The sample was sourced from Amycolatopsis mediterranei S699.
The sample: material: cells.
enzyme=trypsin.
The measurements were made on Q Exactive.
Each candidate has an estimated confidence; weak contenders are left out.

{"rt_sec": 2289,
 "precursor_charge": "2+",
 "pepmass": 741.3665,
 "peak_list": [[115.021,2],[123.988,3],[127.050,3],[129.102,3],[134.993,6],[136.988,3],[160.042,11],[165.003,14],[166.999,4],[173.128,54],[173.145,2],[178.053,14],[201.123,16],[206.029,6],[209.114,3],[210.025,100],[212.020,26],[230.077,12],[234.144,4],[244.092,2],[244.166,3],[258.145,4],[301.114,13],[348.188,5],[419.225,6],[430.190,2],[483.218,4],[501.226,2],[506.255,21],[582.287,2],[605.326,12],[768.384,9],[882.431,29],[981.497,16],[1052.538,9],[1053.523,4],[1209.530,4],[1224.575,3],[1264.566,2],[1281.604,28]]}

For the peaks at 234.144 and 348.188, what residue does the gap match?
It works out to 114.044, which fits asparagine (N) (residue mass 114.043).

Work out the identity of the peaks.
mz,ion
234.14,y2
348.19,y3
419.23,y4
506.26,y5
605.33,y6
768.38,y7
882.43,y8
981.50,y9
1052.54,y10
1224.58,y11
1281.60,y12
201.12,b2
258.15,b3
430.19,b4
501.23,b5
129.10,y1-18
1264.57,y12-17
483.22,b5-18
582.29,b6-18
173.13,a2
230.08,internal GD(cam)
244.09,internal D(cam)A
301.11,internal GD(cam)A

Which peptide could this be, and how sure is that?
TVGD(cam)AVNYVSANSK
Probability: 90%

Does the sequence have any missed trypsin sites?
Zero.

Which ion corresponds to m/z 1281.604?
At m/z 1281.604 the ion is y12, which denotes the last 12 residues (GDAVNYVSANSK), charge 1+.